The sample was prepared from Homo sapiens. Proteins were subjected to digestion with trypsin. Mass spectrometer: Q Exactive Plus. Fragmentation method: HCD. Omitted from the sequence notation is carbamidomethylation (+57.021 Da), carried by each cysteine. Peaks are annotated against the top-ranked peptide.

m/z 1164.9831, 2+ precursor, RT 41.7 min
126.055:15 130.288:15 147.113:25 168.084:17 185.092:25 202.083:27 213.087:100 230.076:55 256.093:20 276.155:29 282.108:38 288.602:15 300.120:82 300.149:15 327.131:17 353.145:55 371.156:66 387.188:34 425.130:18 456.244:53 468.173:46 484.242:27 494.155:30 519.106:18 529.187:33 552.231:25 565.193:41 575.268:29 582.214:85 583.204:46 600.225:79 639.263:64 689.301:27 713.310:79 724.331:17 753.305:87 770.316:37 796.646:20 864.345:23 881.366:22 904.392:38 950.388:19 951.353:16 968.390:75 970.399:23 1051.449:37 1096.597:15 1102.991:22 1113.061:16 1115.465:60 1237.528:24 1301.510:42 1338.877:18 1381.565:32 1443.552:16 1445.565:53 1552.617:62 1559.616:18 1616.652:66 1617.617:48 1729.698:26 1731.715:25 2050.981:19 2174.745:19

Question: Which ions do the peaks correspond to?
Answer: y1 +K (147.113), y2 +E (276.155), y4 +M[Oxidation]E (552.231), y5 +S (639.263), y6 +N (753.305), y7 +Q (881.366), y8 +S (968.390), y9 +F (1115.465), y13 (1445.565), y14 +N (1559.616), y15 +G (1616.652), b2 +ND (230.076), b3 +P (327.131), b5 +DS (529.187), b6 +A (600.225), b7 +L (713.310), y3-18 (387.188), y5-64 (575.268), y7-17 (864.345), y8-64 (904.392), y8-18 (950.388), y11-64 (1237.528), b4-17 (425.130), b6-18 (582.214), b6-17 (583.204), a2 (202.083), internal DP-28 (185.092), internal DP (213.087), internal PDS-18 (282.108), internal PDS (300.120), internal PDSA (371.156), internal PDSAL (484.242)

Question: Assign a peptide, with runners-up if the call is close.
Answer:
1) NDPDSALGNGSGEFSQNSM[Oxidation]EEK (99%)

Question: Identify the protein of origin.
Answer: Cordon-bleu protein-like 1 (COBLL1, Q53SF7), residues 457 to 478.

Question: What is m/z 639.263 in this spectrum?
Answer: m/z 639.263 = y5; the last 5 residues (SMEEK), charge 1+.

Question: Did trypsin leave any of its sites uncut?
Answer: Count: 0.

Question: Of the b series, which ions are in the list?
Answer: b2, b3, b5, b6 and b7.